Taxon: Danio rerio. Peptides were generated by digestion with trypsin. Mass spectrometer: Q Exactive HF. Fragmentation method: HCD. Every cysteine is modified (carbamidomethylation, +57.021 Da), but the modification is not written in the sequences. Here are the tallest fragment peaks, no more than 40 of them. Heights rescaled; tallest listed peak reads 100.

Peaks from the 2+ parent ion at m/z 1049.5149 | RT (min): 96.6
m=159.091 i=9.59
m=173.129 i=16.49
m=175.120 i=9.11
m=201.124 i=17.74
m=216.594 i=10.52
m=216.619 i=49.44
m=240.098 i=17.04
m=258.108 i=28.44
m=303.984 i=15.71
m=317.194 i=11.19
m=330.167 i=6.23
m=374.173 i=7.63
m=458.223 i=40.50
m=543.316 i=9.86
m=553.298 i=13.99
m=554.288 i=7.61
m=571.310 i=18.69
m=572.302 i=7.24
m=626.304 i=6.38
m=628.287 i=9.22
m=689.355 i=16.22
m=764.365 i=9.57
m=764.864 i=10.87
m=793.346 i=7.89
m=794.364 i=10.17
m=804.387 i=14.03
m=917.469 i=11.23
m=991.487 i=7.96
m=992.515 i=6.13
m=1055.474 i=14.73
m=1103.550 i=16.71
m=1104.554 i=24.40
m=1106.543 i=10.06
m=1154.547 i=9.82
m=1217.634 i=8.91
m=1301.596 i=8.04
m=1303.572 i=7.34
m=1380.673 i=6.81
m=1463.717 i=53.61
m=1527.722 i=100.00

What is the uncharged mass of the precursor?
It comes to 2097.015 Da, via (m/z − 1.00728) × 2.

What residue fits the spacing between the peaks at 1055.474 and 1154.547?
The peaks are 99.073 apart, matching valine (V) with residue mass 99.068.

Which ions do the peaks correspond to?
175.120: y1 +R, 317.194: y3 +AA, 1055.474: y9, 1154.547: y10 +V, 1527.722: y13 +PEF, 764.365: y13++, 201.124: b2 +TV, 330.167: b3 +E, 458.223: b4 +Q, 571.310: b5 +I, 991.487: y9-CH4SO, 1463.717: y13-CH4SO, 553.298: b5-H2O, 554.288: b5-NH3, 173.129: a2, 543.316: a5, 240.098: int(EQ-H2O), 258.108: int(EQ), 374.173: int(PEF), 764.864: y13++ isotope

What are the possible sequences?
TVEQIPEFVSFEM(ox)IDAAR, high

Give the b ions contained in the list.
b2, b3, b4 and b5.

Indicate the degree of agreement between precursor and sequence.
Using the theoretical m/z of 1049.5117, one obtains an error of +3.0 ppm.

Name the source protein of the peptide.
Protein FAM162B (fam162b, A3KP48), residues 73 to 90 (shared; other genes: 1).